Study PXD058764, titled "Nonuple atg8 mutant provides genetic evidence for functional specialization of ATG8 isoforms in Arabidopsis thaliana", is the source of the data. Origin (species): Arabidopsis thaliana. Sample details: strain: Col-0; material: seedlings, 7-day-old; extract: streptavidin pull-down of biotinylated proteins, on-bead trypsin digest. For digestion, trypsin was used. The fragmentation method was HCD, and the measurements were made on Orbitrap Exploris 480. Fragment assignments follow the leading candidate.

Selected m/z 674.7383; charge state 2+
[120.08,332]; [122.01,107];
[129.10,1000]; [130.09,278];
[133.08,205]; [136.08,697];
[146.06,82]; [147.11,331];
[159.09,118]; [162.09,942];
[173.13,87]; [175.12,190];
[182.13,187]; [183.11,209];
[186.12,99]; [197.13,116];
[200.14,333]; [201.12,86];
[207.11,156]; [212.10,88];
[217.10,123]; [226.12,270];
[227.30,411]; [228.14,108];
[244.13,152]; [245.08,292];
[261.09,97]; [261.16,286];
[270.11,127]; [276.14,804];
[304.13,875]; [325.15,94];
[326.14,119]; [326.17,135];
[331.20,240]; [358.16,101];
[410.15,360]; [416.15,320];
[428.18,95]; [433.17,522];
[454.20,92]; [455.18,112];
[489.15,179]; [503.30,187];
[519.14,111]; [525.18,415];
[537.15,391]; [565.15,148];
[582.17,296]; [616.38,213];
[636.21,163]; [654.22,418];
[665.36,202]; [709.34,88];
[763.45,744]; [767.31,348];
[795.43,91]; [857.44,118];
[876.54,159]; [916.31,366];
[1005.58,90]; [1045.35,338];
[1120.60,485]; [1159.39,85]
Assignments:
147.11: y1 +K
261.16: y2 +N
410.15: y3 +C[Methylthio]
525.18: y4 +D
654.22: y5 +E
767.31: y6 +I
916.31: y7 +C[Methylthio]
1045.35: y8 +E
1159.39: y9 +N
304.13: b2 +[Delta:H(2)C(2)]-YN
433.17: b3 +E
582.17: b4 +C[Methylthio]
129.10: y1-H2O
130.09: y1-NH3
244.13: y2-NH3
636.21: y5-H2O
416.15: b3-NH3
565.15: b4-NH3
162.09: a1
276.14: a2
245.08: internal ED
358.16: internal IED
136.08: imm(Y)
Leading candidate: [Delta:H(2)C(2)]-YNEC[Methylthio]IEDC[Methylthio]NK, probability 90%
Matched intensity: 56% | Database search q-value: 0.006 | Neutral mass: 1347.462 Da | Stretches of unproven order: none